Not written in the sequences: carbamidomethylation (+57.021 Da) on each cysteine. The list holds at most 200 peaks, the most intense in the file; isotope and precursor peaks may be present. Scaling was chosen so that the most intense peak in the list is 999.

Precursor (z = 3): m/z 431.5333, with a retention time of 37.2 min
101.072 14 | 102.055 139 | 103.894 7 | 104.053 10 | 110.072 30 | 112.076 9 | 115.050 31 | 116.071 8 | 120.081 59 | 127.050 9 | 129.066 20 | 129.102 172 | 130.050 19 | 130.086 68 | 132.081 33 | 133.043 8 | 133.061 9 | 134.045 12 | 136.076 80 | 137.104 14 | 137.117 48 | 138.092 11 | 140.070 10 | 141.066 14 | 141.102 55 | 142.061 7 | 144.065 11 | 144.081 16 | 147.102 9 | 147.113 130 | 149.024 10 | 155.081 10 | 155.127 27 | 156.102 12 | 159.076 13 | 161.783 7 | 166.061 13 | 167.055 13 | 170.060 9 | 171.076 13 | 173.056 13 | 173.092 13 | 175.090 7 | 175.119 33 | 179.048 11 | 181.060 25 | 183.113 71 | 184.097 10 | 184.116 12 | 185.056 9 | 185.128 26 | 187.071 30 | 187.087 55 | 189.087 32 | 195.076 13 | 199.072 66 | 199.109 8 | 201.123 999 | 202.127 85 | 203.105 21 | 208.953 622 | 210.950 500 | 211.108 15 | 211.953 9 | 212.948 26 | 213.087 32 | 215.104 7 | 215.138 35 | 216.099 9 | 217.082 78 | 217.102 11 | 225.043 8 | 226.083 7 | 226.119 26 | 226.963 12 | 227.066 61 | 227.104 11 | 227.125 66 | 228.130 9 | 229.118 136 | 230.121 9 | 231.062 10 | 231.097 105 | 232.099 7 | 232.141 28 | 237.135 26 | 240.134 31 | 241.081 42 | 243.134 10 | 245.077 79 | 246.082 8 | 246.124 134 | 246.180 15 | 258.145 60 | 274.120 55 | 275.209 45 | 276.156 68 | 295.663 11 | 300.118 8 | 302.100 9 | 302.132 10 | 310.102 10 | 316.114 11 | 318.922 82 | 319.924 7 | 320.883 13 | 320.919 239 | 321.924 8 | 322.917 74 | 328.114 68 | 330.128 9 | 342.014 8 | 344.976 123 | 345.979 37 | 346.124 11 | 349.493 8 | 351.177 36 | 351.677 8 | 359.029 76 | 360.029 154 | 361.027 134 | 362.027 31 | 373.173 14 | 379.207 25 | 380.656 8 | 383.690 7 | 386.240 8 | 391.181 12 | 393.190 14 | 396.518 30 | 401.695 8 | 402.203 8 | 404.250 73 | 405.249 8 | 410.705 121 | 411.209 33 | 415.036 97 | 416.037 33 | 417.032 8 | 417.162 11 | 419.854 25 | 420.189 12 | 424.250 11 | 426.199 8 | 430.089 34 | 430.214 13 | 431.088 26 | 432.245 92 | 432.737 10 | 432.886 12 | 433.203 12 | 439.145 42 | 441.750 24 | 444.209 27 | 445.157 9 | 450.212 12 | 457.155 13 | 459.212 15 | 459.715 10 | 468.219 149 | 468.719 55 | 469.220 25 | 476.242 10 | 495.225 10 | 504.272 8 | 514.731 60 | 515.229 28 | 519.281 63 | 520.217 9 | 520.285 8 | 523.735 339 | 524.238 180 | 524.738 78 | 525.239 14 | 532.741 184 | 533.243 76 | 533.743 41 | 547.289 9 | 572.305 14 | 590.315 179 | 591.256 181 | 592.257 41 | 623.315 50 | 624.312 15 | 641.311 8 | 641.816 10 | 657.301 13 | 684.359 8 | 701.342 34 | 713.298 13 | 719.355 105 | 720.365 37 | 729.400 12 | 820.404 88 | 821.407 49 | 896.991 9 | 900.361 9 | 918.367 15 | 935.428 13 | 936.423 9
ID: DLEDTEAN(+0.98)KEK - confident, 99%
Theoretical neutral mass: 1291.5780 Da
Mass error: +0.1 ppm
Share of listed intensity explained: 43%
Protein match: Structural maintenance of chromosomes protein 3 (SMC3, Q9UQE7)
Protein's organism: Homo sapiens
Precursor neutral mass: 1291.578 Da
Residues whose order the peaks leave open: none
Fragment matches: 102.055: imm(E); 129.102: y1-H2O; 130.086: y1-NH3; 147.113: y1; 201.123: a2; 202.127: a2 iso1; 211.108: b2-H2O; 229.118: b2; 230.121: b2 iso1; 258.145: y2-H2O; 276.156: y2; 295.663: y5++; 302.132: internal-TEA; 316.114: internal-EAN(+0.98); 328.114: internal-EDT-H2O; 346.124: internal-EDT; 351.177: y6-H2O++; 351.677: y6-H2O++ iso1; 373.173: internal-N(+0.98)KE; 386.240: y3-H2O; 393.190: y10+++; 404.250: y3; 405.249: y3 iso1; 410.705: y7++; 411.209: y7++ iso1; 417.162: internal-DTEA; 444.209: internal-EAN(+0.98)K; 459.212: y8-H2O++; 459.715: y8-H2O++ iso1; 468.219: y8++; 468.719: y8++ iso1; 469.220: y8++ iso2; 519.281: y4; 520.285: y4 iso1; 523.735: y9-H2O++; 524.238: y9-H2O++ iso1; 524.738: y9-H2O++ iso2; 525.239: y9-H2O++ iso3; 532.741: y9++; 533.243: y9++ iso1; 533.743: y9++ iso2; 572.305: y5-H2O; 590.315: y5; 701.342: y6-H2O; 719.355: y6; 720.365: y6 iso1; 820.404: y7; 821.407: y7 iso1; 935.428: y8; 936.423: y8 iso1

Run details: organism=Homo sapiens. The sample: material: prostate tissue, FFPE radical prostatectomy; extract: whole cell protein extract, FASP digest; method: super-SILAC spike-in, SAX fractionation, Q Exactive. Peptides were produced with trypsin as the protease. Fragmentation = HCD.